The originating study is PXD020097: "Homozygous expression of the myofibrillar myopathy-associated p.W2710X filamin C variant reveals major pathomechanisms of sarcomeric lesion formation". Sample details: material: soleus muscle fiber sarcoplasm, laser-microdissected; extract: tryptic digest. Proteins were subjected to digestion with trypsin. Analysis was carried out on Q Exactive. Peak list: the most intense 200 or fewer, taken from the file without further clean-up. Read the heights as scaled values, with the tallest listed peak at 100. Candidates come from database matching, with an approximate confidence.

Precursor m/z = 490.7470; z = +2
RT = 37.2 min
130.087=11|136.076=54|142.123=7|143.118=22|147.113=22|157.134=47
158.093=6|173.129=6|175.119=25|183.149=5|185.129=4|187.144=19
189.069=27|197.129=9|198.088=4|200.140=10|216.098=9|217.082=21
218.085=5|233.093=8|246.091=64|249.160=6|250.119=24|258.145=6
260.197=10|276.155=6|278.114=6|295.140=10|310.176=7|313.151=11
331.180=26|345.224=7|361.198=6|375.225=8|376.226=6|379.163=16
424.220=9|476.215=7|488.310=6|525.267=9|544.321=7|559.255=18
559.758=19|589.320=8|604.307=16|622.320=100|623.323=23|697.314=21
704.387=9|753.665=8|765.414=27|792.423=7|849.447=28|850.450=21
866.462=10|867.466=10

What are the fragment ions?
130.087: y1-NH3, 136.076: immonium Y, 147.113: y1, 189.069: b2, 198.088: internal TN-H2O, 216.098: internal TN, 246.091: b3, 250.119: internal NY-CO, 278.114: internal NY, 295.140: internal PTN-H2O, 310.176: y2, 313.151: internal PTN, 379.163: internal TNY, 424.220: y3, 476.215: internal PTNY, 525.267: y4, 604.307: y5-H2O, 622.320: y5, 623.323: y5 isotope, 792.423: y7, 849.447: y8, 850.450: y8 isotope

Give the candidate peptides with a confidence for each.
1. MGGIPTNYK [high]

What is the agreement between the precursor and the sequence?
We calculate m/z 490.7471, so the error is -0.3 ppm.

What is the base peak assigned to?
The m/z 622.320 peak is y5, meaning the last 5 residues (PTNYK), charge 1+.

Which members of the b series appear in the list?
b2 and b3.